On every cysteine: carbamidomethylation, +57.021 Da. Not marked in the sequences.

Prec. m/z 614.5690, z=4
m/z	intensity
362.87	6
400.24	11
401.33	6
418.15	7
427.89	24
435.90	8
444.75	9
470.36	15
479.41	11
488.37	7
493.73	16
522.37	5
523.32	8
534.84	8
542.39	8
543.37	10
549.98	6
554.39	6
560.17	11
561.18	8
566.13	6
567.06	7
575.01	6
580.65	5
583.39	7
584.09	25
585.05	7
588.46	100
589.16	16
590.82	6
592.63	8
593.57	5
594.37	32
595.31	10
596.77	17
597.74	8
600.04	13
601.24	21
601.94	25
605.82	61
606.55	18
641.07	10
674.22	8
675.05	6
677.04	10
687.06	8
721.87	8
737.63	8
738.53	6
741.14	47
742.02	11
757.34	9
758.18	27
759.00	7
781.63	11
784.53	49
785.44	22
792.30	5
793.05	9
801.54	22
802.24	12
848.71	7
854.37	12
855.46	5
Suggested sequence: EGKGSLSTQSGALKEQPYGFNTR - strong
PTMs: none | Elemental formula: C105H167N31O37 | Calculated monoisotopic mass: 2454.2139 Da | Mass error: +13.4 ppm | Backbone bonds with an ion: 6 of 22 | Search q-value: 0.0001 | Observed mass: 2454.247 Da | Stretches of unproven order: E1-Q9, G11-A12, L13-Q16, G19-R23
Peak assignments: y5 (594.37), y6 +Y (757.34), y7 +P (854.37), y7 2+ (427.89), y11 2+ (677.04), y13 2+ +GA (741.14), y14 2+ +S (784.53), b9 2+ (444.75), b16 2+ (801.54), b6-H2O (554.39), y5 isotope (595.31), y7 isotope (855.46)

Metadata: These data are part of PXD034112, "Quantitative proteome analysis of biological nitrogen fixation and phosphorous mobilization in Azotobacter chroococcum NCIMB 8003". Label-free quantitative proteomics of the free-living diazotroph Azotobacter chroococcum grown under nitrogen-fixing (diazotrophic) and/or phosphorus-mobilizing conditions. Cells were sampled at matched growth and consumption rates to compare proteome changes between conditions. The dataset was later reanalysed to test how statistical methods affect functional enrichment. Cells washed in phosphate buffer, sonicated, proteins precipitated with 2D Clean-Up kit, resuspended in urea buffer; label-free LC-MS/MS on Orbitrap Fusion. Conditions of this sample: organism: Azotobacter chroococcum; strain: NCIMB 8003; material: cells. Proteolytic enzyme: trypsin. The peptide ions were fragmented by CID; the mass spectrometer was Orbitrap Fusion. Low-resolution MS/MS; allow 0.5 m/z on fragment masses.